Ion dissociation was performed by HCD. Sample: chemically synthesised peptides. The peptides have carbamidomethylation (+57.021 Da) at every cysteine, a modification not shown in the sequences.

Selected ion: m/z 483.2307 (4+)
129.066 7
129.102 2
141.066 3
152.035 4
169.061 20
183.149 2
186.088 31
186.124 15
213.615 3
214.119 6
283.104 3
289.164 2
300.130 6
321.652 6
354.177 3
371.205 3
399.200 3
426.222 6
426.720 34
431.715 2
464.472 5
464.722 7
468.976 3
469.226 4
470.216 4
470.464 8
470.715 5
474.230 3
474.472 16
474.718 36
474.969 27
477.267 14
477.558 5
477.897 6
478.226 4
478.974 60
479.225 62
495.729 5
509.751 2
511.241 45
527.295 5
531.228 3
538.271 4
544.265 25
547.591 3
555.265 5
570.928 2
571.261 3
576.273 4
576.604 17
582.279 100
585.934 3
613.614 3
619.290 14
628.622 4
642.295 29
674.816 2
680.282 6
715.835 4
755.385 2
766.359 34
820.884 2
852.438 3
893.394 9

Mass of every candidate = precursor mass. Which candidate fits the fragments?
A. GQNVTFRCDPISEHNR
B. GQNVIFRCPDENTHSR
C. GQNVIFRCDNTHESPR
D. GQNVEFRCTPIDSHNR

Select A (GQNVTFRCDPISEHNR).

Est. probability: 99%
Ion assignments:
169.061	b2-NH3
186.088	b2
186.124	int. NV-CO
213.615	y3²⁺
214.119	int. NV
283.104	b3-NH3
289.164	y2
300.130	b3
321.652	y5²⁺
371.205	a4
399.200	b4
426.222	y3
426.720	y7²⁺
468.976	y15⁴⁺
469.226	y15⁴⁺ M+1
477.558	y11³⁺
478.974	prec-NH3⁴⁺
479.225	prec-NH3⁴⁺ M+1
511.241	y12³⁺
531.228	b9-NH3²⁺
544.265	y13³⁺
555.265	y4
582.279	y14³⁺
585.934	b15³⁺
642.295	y5
715.835	y11²⁺
755.385	y6
766.359	y12²⁺
852.438	y7